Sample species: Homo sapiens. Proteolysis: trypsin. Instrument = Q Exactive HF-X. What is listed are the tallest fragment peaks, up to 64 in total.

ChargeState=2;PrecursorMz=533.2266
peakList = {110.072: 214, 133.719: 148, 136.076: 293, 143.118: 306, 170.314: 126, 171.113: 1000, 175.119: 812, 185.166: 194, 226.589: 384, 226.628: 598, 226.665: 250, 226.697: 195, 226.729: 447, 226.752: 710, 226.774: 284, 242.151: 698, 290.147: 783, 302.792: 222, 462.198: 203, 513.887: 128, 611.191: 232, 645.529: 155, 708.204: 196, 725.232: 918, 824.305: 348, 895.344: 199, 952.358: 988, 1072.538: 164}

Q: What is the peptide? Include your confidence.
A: IGAVNC(mmts)GDDR - 99%

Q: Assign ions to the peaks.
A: a2 143.118, b2 171.113, y1 175.119, b3 242.151, y2 290.147, y4 462.198, y5 611.191, y6-NH3 708.204, y6 725.232, y7 824.305, y8 895.344, y9 952.358

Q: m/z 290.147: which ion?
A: Identity of m/z 290.147: y2 - the last 2 residues (DR), charge 1+.

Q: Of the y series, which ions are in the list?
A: y1, y2, y4, y5, y6, y7, y8 and y9.